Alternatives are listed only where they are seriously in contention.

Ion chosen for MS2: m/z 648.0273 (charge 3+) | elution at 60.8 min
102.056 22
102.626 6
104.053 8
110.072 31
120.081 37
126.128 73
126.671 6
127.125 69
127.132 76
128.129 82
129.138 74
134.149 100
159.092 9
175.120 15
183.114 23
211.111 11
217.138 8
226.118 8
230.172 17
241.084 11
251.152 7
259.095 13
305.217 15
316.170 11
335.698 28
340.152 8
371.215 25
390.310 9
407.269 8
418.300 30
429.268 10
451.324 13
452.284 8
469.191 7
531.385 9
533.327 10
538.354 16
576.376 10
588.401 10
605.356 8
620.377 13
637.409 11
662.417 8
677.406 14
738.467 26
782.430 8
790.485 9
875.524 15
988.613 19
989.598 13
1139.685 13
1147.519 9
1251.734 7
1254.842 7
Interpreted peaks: 175.120 (y1 +R), 538.354 (y4 +LLH), 637.409 (y5 +V), 738.467 (y6 +T), 875.524 (y7 +H), 988.613 (y8 +L), 211.111 (b2 +Q[Ammonia-loss]V), 340.152 (b3 +E), 469.191 (b4 +E), 429.268 (y7-H2O++), 183.114 (a2), 102.056 (imm. E), 104.053 (imm. M), 110.072 (imm. H)
Best hit: Q[Ammonia-loss]VEEAMLAVLHTVLLHR, moderate
Measured neutral mass: 1941.060 Da

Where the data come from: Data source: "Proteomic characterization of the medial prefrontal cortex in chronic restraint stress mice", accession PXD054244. In terms of species, the sample is from Mus musculus. Sample details: material: medial prefrontal cortex. Protease: trypsin. Run on Orbitrap Fusion Lumos.